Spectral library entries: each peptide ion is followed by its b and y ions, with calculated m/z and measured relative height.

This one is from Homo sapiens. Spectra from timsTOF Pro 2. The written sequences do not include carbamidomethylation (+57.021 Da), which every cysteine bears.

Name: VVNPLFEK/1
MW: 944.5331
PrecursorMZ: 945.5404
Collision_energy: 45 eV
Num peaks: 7
313.187 100 b3
423.224 91 y3
523.324 81 b5
633.361 77 y5
670.392 43 b6
747.404 75 y6
799.435 62 b7

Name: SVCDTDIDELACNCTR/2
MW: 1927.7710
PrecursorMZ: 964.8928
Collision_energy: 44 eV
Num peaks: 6
550.240 56 y4
678.240 42 b6
781.308 54 y6
906.351 49 b8
1138.462 100 y9
1219.515 75 b11

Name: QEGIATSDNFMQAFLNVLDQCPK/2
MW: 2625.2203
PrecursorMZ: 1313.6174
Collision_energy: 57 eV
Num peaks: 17
315.130 56 b3
404.196 60 y3
428.214 22 b4
499.251 57 b5
532.255 6 y4
600.299 87 b6
647.282 61 y5
760.366 28 y6
802.358 35 b8
859.434 40 y7
916.401 53 b9
973.477 57 y8
1086.561 64 y9
1194.510 100 b11
1233.630 36 y10
1304.667 21 y11
1563.766 16 y13

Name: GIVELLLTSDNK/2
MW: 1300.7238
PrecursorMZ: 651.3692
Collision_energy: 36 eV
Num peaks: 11
261.156 51 y2
270.181 68 b3
399.224 82 b4
463.215 100 y4
564.262 62 y5
625.392 89 b6
677.346 77 y6
790.430 39 y7
903.515 56 y8
1032.557 75 y9
1131.626 73 y10

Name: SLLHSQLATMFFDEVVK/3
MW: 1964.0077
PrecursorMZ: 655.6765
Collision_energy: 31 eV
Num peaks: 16
333.682 100 b6(2+)
368.697 39 y6(2+)
451.266 53 b4
474.292 32 y4
476.267 44 b9(2+)
538.298 28 b5
589.319 50 y5
615.321 36 b11(2+)
650.336 72 y11(2+)
666.357 66 b6
736.388 54 y6
779.441 28 b7
850.478 62 b8
883.456 77 y7
1014.496 40 y8
1229.635 30 b11

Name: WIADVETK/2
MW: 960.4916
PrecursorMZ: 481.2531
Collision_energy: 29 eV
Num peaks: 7
248.160 65 y2
377.203 100 y3
476.271 62 y4
591.298 88 y5
662.336 69 y6
714.346 47 b6
775.420 59 y7

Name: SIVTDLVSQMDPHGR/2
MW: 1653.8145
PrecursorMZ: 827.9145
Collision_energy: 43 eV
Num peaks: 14
300.192 61 b3
401.239 64 b4
466.252 100 y4
516.266 52 b5
581.279 54 y5
629.350 41 b6
712.320 12 y6
728.419 70 b7
840.378 62 y7
927.410 85 y8
1026.479 26 y9
1074.550 35 b10
1139.563 40 y10
1355.637 43 y12